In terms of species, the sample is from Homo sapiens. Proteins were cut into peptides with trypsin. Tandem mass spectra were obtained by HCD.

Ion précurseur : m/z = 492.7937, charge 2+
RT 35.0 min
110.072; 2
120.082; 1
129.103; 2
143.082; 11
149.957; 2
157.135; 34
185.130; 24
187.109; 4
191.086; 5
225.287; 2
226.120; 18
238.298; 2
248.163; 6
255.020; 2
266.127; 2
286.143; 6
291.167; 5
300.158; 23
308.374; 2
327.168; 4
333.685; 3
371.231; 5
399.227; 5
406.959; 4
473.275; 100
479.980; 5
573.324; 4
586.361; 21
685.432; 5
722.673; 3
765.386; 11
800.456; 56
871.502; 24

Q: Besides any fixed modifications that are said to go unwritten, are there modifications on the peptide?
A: The answer is no.

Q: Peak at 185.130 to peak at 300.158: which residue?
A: It works out to 115.028, which fits aspartate (D) (residue mass 115.027).

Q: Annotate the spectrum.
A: 248.163 = y2, 473.275 = y4, 586.361 = y5, 685.432 = y6, 800.456 = y7, 871.502 = y8, 185.130 = b2, 300.158 = b3, 399.227 = b4, 129.103 = y1-H2O, 157.135 = a2, 371.231 = a4, 226.120 = int. PQ, 286.143 = int. ADV, 327.168 = int. PQT

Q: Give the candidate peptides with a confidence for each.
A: IADVIPQTK
Confidence: almost certain
Next best: none in contention

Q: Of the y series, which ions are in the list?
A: y2, y4, y5, y6, y7 and y8.